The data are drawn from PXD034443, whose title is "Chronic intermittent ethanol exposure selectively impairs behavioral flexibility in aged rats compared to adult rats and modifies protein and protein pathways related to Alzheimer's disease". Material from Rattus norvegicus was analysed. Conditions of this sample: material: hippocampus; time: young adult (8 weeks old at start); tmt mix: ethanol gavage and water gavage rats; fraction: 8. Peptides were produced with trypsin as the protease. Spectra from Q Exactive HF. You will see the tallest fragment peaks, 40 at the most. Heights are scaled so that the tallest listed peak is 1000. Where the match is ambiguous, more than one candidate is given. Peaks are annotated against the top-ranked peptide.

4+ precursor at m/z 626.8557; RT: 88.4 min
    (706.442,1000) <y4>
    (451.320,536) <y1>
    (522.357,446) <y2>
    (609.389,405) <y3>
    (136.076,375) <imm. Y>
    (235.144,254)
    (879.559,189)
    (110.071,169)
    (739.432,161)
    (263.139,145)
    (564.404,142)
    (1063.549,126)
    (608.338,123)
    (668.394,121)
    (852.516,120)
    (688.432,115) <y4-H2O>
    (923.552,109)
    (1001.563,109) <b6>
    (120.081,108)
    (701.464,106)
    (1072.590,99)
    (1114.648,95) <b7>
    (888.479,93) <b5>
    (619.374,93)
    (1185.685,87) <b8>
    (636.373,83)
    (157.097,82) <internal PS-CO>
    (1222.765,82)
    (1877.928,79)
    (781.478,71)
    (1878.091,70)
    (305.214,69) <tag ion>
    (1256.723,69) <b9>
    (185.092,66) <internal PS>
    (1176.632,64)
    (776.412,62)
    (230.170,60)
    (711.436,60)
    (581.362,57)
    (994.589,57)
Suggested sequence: [TMTpro]-YVASYLLAALGGNSNPSAK[TMTpro]
Probability: 0.99
Lower-ranked matches: none in contention
Molecular formula: C101[13C]14H184N24[15N]4O33 | Calculated mass: 2503.3932 Da | Mass error: +0.2 ppm | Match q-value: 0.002 | Observed mass: 2503.394 Da | Order taken from the database: Y1-Y5, L10-N15